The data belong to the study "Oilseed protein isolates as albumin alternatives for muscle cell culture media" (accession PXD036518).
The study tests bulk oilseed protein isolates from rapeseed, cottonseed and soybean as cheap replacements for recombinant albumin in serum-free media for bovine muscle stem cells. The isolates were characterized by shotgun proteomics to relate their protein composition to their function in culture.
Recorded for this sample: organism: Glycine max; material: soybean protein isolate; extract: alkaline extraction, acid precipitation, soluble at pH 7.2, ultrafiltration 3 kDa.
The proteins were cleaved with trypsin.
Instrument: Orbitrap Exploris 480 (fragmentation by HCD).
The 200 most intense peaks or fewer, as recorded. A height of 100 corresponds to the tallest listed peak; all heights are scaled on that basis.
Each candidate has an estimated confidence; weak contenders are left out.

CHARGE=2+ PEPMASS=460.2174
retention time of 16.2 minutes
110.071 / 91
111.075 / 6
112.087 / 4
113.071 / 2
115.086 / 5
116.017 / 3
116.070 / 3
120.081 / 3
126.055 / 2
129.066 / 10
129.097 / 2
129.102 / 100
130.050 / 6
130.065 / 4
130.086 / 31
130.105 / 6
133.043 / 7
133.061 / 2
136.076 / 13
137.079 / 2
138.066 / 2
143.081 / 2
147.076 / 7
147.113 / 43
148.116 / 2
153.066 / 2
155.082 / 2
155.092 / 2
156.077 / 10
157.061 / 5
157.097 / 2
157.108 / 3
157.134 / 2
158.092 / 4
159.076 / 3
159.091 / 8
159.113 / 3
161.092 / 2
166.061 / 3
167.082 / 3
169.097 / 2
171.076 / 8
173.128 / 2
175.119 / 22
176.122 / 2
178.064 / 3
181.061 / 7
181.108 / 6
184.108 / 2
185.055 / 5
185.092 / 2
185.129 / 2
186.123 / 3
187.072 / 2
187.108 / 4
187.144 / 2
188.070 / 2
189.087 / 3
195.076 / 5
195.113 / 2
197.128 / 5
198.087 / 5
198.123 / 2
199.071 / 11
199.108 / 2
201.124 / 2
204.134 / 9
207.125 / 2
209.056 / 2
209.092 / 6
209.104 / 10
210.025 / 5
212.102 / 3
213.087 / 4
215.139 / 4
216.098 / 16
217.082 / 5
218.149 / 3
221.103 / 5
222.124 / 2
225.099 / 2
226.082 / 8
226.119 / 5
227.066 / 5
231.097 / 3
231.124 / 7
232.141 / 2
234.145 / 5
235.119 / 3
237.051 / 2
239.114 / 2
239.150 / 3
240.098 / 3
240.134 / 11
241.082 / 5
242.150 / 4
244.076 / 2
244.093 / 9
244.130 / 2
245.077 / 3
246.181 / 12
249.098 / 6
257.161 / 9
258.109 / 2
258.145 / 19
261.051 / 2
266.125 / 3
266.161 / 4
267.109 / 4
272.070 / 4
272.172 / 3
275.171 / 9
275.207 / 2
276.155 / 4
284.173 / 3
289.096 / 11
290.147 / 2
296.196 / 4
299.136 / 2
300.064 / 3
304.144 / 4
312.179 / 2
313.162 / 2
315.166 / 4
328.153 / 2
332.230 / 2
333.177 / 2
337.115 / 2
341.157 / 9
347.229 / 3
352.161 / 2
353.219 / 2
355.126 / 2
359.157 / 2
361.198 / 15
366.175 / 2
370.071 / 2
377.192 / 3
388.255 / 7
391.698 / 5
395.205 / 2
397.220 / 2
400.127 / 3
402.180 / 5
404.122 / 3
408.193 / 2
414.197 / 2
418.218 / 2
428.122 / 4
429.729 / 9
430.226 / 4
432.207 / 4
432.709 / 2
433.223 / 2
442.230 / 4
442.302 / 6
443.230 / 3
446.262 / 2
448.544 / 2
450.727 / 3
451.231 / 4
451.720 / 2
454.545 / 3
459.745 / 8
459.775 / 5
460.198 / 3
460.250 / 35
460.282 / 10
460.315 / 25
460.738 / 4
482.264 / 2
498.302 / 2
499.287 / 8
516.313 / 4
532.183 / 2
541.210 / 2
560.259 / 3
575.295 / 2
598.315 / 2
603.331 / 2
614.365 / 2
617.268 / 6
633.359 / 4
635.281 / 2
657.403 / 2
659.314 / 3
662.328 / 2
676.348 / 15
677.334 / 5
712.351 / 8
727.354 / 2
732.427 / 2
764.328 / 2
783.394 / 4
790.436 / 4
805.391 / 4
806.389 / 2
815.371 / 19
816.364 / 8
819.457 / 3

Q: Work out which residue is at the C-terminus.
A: Lysine (K).

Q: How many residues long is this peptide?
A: It has 7 residues.

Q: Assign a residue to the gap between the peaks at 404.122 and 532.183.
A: The interval measures 128.061 and matches glutamine (Q), residue mass 128.059.

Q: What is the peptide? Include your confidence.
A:
1) NEC(+57.02)QIQK: high

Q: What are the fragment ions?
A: 129.102: y1-H2O | 130.086: y1-NH3 | 133.043: immonium C(cam) | 147.113: y1 | 148.116: y1 iso1 | 216.098: a2 | 226.082: b2-H2O | 227.066: b2-NH3 | 244.093: b2 | 257.161: y2-H2O | 258.145: y2-NH3 | 275.171: y2 | 388.255: y3 | 402.180: int C(+57.02)QI | 404.122: b3 | 498.302: y4-H2O | 499.287: y4-NH3 | 516.313: y4 | 532.183: b4 | 659.314: y5-NH3 | 676.348: y5 | 805.391: y6 | 806.389: y6 iso1

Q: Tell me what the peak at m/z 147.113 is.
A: m/z 147.113 corresponds to y1, i.e. the last residue (K), charge 1+.